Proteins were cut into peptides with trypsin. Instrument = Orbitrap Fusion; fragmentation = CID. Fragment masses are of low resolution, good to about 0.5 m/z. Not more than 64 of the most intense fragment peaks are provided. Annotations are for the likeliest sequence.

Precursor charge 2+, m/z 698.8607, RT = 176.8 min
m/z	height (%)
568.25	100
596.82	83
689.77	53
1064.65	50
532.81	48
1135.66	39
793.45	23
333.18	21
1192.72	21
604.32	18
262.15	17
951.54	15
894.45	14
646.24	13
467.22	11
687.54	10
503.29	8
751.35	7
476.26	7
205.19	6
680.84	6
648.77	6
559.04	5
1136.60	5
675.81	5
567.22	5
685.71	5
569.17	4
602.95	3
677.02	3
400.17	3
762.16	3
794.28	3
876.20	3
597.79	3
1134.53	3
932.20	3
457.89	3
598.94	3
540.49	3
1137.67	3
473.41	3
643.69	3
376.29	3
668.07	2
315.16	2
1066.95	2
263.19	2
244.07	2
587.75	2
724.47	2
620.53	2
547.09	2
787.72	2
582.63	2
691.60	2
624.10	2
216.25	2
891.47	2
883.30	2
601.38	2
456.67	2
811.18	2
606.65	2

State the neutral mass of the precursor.
Neutral mass = 2 × (m/z − 1.00728) = 1395.707 Da.

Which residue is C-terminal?
The residue is tryptophan (W).

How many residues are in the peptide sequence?
Peptide length = 11 residues.

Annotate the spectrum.
mz,ion
205.19,y1
262.15,y2
333.18,y3
503.29,y5
604.32,y6
751.35,y7
646.24,b4
793.45,b5
894.45,b6
951.54,b7
1064.65,b8
1135.66,b9
1192.72,b10
244.07,y2-H2O
315.16,y3-H2O
689.77,prec-H2O^2+
794.28,b5 M+1
1136.60,b9 M+1

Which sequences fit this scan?
#1 (tmt)-VDAMFTGLAGW	99%

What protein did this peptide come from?
Highly reducing polyketide synthase sdnO (PAPYR_8743, A0ABQ8UFG9), residues 636 to 646.

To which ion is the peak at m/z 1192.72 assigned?
The peak at m/z 1192.72 is assigned to b10, which represents the first 10 residues (VDAMFTGLAG), charge 1+.